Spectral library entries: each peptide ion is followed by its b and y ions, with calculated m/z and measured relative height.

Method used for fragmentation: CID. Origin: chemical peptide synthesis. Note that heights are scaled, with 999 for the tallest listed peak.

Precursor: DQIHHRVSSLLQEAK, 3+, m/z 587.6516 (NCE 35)
218.150 126 y2+
238.129 2 y4++
244.093 131 b2+
247.622 2 b4++
316.151 5 b5++
347.193 10 y3+
351.213 6 y6++
357.177 30 b3+
394.202 102 b6++
394.729 102 y7++
438.245 13 y8++
443.736 80 b7++
475.251 20 y4+
487.252 54 b8++
494.236 102 b4+
530.768 28 b9++
565.830 229 y10++
588.335 2 y5+
631.295 60 b5+
634.359 502 y11++
643.852 119 b11++
701.419 29 y6+
702.889 709 y12++
707.881 149 b12++
759.431 222 y13++
772.402 999 b13++
787.396 26 b6+
788.451 69 y7+
807.921 244 b14++
823.460 5 y14++
875.483 89 y8+
886.464 24 b7+
973.496 8 b8+
974.552 41 y9+
1060.528 4 b9+
1130.653 7 y10+
1173.612 13 b10+
1267.712 2 y11+
1286.696 7 b11+

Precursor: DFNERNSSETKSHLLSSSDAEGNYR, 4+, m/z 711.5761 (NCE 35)
255.127 3 y4++
263.103 33 b2+
338.182 77 y2+
355.167 32 y6++
377.146 35 b3+
388.670 7 b6++
412.680 18 y7++
432.186 48 b7++
436.865 15 b11+++
452.225 73 y3+
456.196 24 y8++
475.702 38 b8++
483.564 25 y13+++
499.712 43 y9++
506.188 25 b4+
509.247 999 y4+
511.562 101 b13+++
512.574 22 y14+++
540.223 111 b9++
543.228 78 y10++
549.257 129 b14+++
555.273 30 y15+++
586.952 239 b15+++
588.955 84 y16+++
599.770 43 y11++
615.962 290 b16+++
638.289 652 y5+
644.973 185 b17+++
654.794 113 b11++
656.312 88 y12++
662.289 236 b5+
673.984 363 b18+++
698.310 272 b12++
712.326 6 b19+++
728.005 23 y20+++
736.005 413 b20+++
766.840 285 b13++
768.358 98 y14++
776.332 35 b6+
779.019 697 b21+++
780.039 510 y21+++
798.026 98 b22+++
823.382 518 b14++
824.353 546 y7+
832.405 27 y15++
836.041 46 b23+++
861.067 78 y23+++
863.364 55 b7+
879.924 661 b15++
882.929 57 y16++
911.385 228 y8+
923.440 260 b16++
947.451 58 y17++
950.396 61 b8+
966.956 88 b17++
990.966 31 y18++
998.417 124 y9+
1010.472 101 b18++
1034.483 9 y19++
1067.985 174 b19++
1079.439 124 b9+
1085.449 319 y10+
1091.504 4 y20++
1103.504 110 b20++
1168.025 7 b21++
1169.555 4 y21++
1180.487 56 b10+
1196.536 2 b22++
1198.533 32 y11+
1253.557 2 b23++
1308.582 5 b11+
1311.618 4 y12+
1395.614 3 b12+
1448.676 1 y13+
1532.672 2 b13+

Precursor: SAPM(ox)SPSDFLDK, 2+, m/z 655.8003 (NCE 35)
256.129 1 b3+
262.140 3 y2+
375.224 3 y3+
403.165 5 b4+
490.197 7 b5+
522.292 10 y4+
528.239 1 y9++
576.766 999 y10++
587.249 1 b6+
612.284 3 y11++
637.319 9 y5+
674.281 1 b7+
724.351 1 y6+
789.308 4 b8+
821.404 21 y7+
908.436 21 y8+
936.377 2 b9+
1049.461 4 b10+
1055.471 4 y9+
1152.524 12 y10+
1164.488 7 b11+

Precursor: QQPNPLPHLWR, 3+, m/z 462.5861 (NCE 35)
175.119 2 y1+
237.645 1 y3++
257.124 25 b2+
306.174 4 y4++
354.701 130 y5++
361.198 6 y2+
411.243 9 y6++
456.738 999 b8++
459.769 2 y7++
468.220 5 b4+
474.282 6 y3+
516.791 16 y8++
565.273 553 b5+
565.317 553 y9++
606.320 3 b10++
611.341 8 y4+
629.346 4 y10++
678.357 7 b6+
708.394 142 y5+
821.478 1 y6+
918.531 11 y7+
1025.553 1 b9+

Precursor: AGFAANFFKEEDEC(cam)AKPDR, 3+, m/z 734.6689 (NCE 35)
258.150 14 y4++
276.134 94 b3+
290.146 12 y2+
347.171 70 b4+
373.684 96 y6++
387.199 315 y3+
418.208 42 b5+
438.206 281 y7++
495.719 122 y8++
515.294 173 y4+
532.251 22 b6+
542.267 6 b10++
560.240 61 y9++
586.331 156 y5+
606.788 23 b11++
624.762 139 y10++
664.301 62 b12++
679.320 88 b7+
688.809 209 y11++
728.823 49 b13++
746.361 100 y6+
762.343 395 y12++
808.838 63 b14++
826.388 43 b8+
835.878 424 y13++
844.357 68 b15++
875.404 123 y7+
892.899 830 y14++
908.404 43 b16++
928.418 999 y15++
954.483 64 b9+
963.936 670 y16++
990.431 80 y8+
1014.444 412 b18++
1037.470 128 y17++
1065.981 34 y18++
1083.526 34 b10+
1119.474 24 y9+
1212.568 57 b11+
1248.516 38 y10+
1327.595 148 b12+
1376.611 13 y11+
1456.638 39 b13+
1523.679 7 y12+
1616.669 14 b14+
1670.748 15 y13+
1687.706 20 b15+